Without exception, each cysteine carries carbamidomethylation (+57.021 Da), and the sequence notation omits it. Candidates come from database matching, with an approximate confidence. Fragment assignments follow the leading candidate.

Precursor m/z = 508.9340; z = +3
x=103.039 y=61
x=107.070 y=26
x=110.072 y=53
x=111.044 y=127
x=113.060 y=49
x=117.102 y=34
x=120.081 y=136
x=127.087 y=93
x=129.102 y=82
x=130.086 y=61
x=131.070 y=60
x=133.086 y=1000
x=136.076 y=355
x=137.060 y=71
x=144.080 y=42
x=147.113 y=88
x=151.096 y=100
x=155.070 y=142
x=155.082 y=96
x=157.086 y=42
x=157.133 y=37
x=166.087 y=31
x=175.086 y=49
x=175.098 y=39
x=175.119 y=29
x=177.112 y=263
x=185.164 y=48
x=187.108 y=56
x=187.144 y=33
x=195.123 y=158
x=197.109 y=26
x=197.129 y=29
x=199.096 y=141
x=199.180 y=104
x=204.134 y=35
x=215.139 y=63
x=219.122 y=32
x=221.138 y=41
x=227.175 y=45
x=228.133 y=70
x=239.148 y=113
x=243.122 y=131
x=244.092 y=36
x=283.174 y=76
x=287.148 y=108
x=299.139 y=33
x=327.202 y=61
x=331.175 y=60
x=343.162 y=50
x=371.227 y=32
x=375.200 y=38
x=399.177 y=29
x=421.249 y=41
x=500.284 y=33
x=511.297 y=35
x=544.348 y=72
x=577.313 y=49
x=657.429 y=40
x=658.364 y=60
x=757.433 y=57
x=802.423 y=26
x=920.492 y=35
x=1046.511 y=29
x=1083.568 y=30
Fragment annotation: [(110.072, "immonium H"), (120.081, "immonium F"), (129.102, "y1-18"), (130.086, "y1-17"), (136.076, "immonium Y"), (147.113, "y1"), (228.133, "b2"), (343.162, "b3"), (511.297, "y4"), (658.364, "y5"), (757.433, "y6"), (920.492, "y7"), (1083.568, "y8")]
Candidates:
#1 VQDVYYVFNHLK [confident]
Elemental formula: C73H105N17O19; Calculated monoisotopic mass: 1523.7773 Da; Precursor mass error: +1.9 ppm; Neutral mass: 1523.780 Da

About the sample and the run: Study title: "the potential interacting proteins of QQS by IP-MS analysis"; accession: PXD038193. The sample analysed here came from Arabidopsis thaliana. Experimental condition: material: anthers; time: flower stage 12-15; genotype: wild type; extract: anti-FLAG immunoprecipitation. Proteins were cut into peptides with trypsin. Recorded with HCD fragmentation (instrument: LTQ).